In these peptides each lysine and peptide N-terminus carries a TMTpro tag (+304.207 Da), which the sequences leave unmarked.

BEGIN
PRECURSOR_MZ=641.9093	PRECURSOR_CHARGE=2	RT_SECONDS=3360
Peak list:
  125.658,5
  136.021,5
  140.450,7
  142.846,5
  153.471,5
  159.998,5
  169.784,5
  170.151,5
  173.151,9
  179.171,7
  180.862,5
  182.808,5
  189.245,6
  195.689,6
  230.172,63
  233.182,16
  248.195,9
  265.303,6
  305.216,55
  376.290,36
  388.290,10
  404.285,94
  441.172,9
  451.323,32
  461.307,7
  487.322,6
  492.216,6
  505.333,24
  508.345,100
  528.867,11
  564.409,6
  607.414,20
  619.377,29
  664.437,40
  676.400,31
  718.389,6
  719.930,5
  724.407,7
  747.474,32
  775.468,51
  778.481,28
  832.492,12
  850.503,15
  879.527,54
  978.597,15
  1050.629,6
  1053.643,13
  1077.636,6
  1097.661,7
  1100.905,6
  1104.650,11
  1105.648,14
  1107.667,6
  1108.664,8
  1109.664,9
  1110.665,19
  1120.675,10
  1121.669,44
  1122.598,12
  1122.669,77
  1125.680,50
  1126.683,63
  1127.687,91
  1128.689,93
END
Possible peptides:
  VTNGVGK (confidence 99%)
Calculated monoisotopic mass: 1281.7902 Da; Precursor mass error: +10.8 ppm; Backbone bonds with an ion: 6 of 6; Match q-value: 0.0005; Neutral mass: 1281.804 Da
Fragment ions: 305.22 (whole tag), 376.29 (a1), 404.29 (b1), 451.32 (y1), 487.32 (b2-18), 505.33 (b2), 508.35 (y2), 607.41 (y3), 619.38 (b3), 664.44 (y4), 676.40 (b4), 747.47 (a5), 775.47 (b5), 778.48 (y5), 832.49 (b6), 879.53 (y6)

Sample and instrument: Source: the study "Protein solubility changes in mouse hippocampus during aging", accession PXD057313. The origin of the sample is Mus musculus. Sample details: run type: fraction series; material: hippocampus; fraction: 6. Protein cleavage by trypsin. Fragmentation was carried out by HCD, with Orbitrap Exploris 480 as the instrument.